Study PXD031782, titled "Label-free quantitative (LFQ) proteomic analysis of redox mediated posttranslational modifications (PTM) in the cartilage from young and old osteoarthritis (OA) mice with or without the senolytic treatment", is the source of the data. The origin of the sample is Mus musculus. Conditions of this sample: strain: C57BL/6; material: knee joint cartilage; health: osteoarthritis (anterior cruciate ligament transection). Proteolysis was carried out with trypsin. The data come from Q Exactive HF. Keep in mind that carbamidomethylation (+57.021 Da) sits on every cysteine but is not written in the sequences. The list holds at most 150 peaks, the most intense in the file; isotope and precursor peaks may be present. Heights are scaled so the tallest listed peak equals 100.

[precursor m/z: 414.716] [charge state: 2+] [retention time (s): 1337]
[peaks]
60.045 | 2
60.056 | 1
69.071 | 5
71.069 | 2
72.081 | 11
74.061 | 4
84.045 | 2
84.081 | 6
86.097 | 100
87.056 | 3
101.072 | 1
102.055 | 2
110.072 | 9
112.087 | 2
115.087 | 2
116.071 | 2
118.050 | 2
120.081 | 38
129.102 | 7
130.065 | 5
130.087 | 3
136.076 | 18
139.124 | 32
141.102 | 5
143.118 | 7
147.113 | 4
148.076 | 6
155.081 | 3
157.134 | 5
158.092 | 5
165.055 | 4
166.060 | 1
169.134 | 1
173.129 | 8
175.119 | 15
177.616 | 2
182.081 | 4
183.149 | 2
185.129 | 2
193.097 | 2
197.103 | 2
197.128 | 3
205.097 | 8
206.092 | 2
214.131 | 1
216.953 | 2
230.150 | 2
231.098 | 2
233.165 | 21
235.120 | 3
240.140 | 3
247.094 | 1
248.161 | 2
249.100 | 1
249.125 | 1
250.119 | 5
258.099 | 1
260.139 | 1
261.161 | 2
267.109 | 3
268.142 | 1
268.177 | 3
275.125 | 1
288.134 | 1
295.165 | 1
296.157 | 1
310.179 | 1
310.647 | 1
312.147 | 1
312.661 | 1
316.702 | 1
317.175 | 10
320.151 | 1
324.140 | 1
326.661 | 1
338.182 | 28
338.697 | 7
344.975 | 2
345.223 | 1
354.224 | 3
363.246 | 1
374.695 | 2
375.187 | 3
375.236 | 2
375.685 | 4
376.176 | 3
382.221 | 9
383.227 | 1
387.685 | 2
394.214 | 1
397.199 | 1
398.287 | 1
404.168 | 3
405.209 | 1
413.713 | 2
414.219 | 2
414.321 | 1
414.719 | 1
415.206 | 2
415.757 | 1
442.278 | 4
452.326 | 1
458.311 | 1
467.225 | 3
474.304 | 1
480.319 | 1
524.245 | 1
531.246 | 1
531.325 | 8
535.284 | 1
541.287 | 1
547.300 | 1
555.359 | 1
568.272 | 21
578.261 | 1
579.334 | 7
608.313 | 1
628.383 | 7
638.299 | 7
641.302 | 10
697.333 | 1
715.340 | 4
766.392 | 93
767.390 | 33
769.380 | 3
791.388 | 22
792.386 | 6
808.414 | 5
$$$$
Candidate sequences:
* LFSGYNK, 90%
Theoretical neutral mass: 827.4178 Da; Intensity explained: 31%; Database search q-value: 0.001; Protein: Neuronal acetylcholine receptor subunit alpha-4 (Chrna4, O70174); Protein positions: 46-52; Taxon: Mus musculus
Fragment ions: 60.045 [imm. S], 84.081 [imm. K-NH3], 86.097 [imm. L/I], 87.056 [imm. N], 120.081 [imm. F], 129.102 [y1-H2O], 130.087 [y1-NH3], 136.076 [imm. Y], 147.113 [y1], 233.165 [a2], 261.161 [b2], 405.209 [b4], 414.719 [precursor^2+], 568.272 [b5], 697.333 [y6-H2O], 715.340 [y6]